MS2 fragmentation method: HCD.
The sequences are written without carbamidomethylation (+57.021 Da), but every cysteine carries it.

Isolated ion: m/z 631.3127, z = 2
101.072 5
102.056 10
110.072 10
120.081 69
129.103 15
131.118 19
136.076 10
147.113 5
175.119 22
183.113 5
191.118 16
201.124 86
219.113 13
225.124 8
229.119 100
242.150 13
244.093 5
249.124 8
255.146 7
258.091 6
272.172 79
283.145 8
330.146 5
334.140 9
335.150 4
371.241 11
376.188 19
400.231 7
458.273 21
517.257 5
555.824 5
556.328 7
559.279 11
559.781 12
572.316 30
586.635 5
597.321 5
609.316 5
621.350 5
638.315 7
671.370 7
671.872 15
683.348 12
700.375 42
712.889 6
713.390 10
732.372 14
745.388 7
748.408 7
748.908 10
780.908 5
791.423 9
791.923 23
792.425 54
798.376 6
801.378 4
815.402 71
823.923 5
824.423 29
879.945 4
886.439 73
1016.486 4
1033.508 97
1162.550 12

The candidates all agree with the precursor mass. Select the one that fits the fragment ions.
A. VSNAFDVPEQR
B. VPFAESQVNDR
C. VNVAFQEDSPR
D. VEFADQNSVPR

D (VEFADQNSVPR). Counting the matched b and y ions gives 2 for A, 2 for B, 3 for C and 13 for D.

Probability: 0.99
Explained peaks: 101.07 = immonium Q; 102.06 = immonium E; 120.08 = immonium F; 175.12 = y1; 191.12 = internal FA-CO; 201.12 = a2; 219.11 = internal FA; 229.12 = b2; 244.09 = internal DQ; 255.15 = y2-NH3; 272.17 = y2; 334.14 = internal FAD; 371.24 = y3; 376.19 = b3; 458.27 = y4; 517.26 = y9(2+); 572.32 = y5; 683.35 = y6-NH3; 700.38 = y6; 798.38 = y7-NH3; 815.40 = y7; 886.44 = y8; 1016.49 = y9-NH3; 1033.51 = y9; 1162.55 = y10